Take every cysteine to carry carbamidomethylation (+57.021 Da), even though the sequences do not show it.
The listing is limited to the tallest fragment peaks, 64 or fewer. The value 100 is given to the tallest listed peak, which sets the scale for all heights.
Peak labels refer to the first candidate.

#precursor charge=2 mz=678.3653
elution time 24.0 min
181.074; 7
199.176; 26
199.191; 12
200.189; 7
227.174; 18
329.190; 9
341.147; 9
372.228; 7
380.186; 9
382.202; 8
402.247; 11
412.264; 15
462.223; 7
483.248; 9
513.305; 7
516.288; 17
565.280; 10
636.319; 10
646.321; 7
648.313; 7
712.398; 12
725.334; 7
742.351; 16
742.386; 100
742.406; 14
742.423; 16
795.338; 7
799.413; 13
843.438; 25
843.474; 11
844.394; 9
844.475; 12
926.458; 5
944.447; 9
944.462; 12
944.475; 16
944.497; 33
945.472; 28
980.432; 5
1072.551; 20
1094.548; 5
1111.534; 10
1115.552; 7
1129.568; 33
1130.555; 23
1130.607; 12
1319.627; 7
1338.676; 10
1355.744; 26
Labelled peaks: 402.247 y3 +LNR; 516.288 y4 +N; 742.386 y6 +PE; 843.438 y7 +T; 944.475 y8 +T; 1072.551 y9 +Q; 1129.568 y10 +G; 565.280 y10^2; 227.174 b2 +LL; 513.305 b5 +GQT; 926.458 y8-H2O; 1111.534 y10-H2O; 341.147 int. PEN
Likeliest peptide: LLGQTTPENLNR - 99%
Mods: none; Formula: C57H98N18O20; Error: -3.3 ppm; Intensity explained: 39%; Bonds covered: 7 of 11; Measured neutral mass: 1354.716 Da; Order taken from the database: P7-E8, L10-R12

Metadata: Conditions of this sample: organism: Vespa mandarinia; material: venom sac (female wasp); extract: acetone-precipitated protein, SDS-PAGE in-gel tryptic digest. The peptides result from digestion with trypsin. Recorded on TripleTOF 5600+.